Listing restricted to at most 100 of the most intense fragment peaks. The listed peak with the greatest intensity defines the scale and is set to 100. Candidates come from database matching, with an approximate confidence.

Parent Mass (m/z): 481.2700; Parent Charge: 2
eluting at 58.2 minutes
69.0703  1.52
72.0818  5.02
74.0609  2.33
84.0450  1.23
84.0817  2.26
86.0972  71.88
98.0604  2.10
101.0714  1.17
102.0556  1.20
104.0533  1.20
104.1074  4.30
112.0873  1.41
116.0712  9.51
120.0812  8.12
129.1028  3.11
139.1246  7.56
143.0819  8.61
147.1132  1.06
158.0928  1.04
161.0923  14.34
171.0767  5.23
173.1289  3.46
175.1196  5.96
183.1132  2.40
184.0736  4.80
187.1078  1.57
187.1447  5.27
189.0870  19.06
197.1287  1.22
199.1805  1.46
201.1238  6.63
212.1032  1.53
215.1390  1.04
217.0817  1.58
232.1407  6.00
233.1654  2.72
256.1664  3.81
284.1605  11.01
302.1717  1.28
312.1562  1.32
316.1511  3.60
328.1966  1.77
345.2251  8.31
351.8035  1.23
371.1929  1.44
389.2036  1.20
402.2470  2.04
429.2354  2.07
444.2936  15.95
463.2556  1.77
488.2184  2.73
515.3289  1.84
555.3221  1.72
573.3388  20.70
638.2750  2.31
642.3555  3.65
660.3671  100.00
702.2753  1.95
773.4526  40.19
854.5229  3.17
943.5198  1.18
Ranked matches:
- STISEVLGR (prob. 0.99)
Mods: none; Elemental formula: C40H72N12O15; Intensity explained: 81%; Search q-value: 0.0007; Protein match: Zinc finger protein ZFAT (ZFAT, Q9P243); Protein positions: 859-867
Peak identities: 660.37 -> y6, 86.10 -> L/I immonium, 773.45 -> y7, 573.34 -> y5, 189.09 -> b2, 444.29 -> y4, 161.09 -> a2, 284.16 -> b3-H2O, 345.23 -> y3, 201.12 -> int. IS, 232.14 -> y2, 175.12 -> y1, 187.14 -> int. TI-CO, 171.08 -> b2-H2O, 72.08 -> V immonium, 642.36 -> y6-H2O, 316.15 -> int. SEV, 173.13 -> int. IS-CO, 183.11 -> int. IS-H2O, 74.06 -> T immonium, 429.24 -> int. ISEV, 328.20 -> y3-NH3, 555.32 -> y5-H2O, 217.08 -> int. SE, 371.19 -> b4-H2O, 112.09 -> R-NH3 immonium, 302.17 -> b3, 84.05 -> E-H2O immonium, 197.13 -> int. TI-H2O, 102.06 -> E immonium, 389.20 -> b4, 158.09 -> y1-NH3, 215.14 -> int. TI

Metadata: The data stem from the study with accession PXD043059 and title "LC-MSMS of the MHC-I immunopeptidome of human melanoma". Sample from Homo sapiens. Sample conditions: extract: MHC class I immunoprecipitated peptides. The peptides under study were measured in the absence of a protease digestion step. Run on orbitrap.